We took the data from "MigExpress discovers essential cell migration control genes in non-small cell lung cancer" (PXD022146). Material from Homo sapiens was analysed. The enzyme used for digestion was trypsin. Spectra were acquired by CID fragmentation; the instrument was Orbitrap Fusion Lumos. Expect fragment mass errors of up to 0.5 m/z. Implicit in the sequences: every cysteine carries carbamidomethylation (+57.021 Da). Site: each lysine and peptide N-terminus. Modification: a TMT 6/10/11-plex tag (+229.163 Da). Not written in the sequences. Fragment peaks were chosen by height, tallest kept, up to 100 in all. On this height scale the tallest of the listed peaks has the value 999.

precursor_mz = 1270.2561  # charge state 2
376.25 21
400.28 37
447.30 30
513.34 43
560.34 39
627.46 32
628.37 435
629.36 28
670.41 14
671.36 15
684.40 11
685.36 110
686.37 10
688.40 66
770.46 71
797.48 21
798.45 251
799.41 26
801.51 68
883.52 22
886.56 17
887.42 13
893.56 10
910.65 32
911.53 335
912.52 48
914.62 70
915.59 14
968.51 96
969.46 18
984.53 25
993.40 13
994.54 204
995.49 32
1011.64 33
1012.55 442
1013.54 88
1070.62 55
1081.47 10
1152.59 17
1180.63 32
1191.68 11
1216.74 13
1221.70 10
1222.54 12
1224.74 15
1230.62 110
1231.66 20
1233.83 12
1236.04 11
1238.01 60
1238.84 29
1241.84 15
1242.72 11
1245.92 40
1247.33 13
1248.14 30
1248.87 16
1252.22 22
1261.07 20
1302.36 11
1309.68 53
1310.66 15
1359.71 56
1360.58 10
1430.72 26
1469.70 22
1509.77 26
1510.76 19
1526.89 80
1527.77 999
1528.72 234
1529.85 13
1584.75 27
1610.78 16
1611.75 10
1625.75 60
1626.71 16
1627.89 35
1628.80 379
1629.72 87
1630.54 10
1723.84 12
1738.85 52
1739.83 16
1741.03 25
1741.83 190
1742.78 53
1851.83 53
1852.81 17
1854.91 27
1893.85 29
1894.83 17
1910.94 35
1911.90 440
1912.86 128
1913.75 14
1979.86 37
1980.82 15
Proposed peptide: AVLDGLLTPAECGVLLQLAK (almost certain)
Monoisotopic mass: 2538.4861 Da
Precursor mass error: +4.6 ppm
Intensity explained: 84%
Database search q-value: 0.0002
Source protein: Prolyl 3-hydroxylase 3 (P3H3, Q8IVL6)
Residues: 467-486
Species: Homo sapiens
Observed mass: 2538.498 Da
Stretches of unproven order: A1-V2
Interpreted peaks: 376.25: y1+; 400.28: b2+; 447.30: y2+; 513.34: b3+; 560.34: y3+; 628.37: b4+; 629.36: b4+ 13C; 685.36: b5+; 686.37: b5+ 13C; 688.40: y4+; 770.46: a6+; 798.45: b6+; 799.41: b6+ 13C; 801.51: y5+; 883.52: a7+; 911.53: b7+; 912.52: b7+ 13C; 914.62: y6+; 915.59: y6+ 13C; 984.53: a8+; 994.54: b8-H2O+; 995.49: b8-H2O+ 13C; 1012.55: b8+; 1070.62: y8+; 1180.63: b10+; 1230.62: y9+; 1231.66: y9+ 13C; 1309.68: b11+; 1310.66: b11+ 13C; 1359.71: y10+; 1360.58: y10+ 13C; 1430.72: y11+; 1469.70: b12+; 1509.77: y12-H2O+; 1526.89: b13+; 1527.77: y12+; 1528.72: y12+ 13C; 1625.75: b14+; 1626.71: b14+ 13C; 1628.80: y13+; 1629.72: y13+ 13C; 1738.85: b15+; 1739.83: b15+ 13C; 1741.83: y14+; 1742.78: y14+ 13C; 1851.83: b16+; 1852.81: b16+ 13C; 1854.91: y15+; 1911.90: y16+; 1912.86: y16+ 13C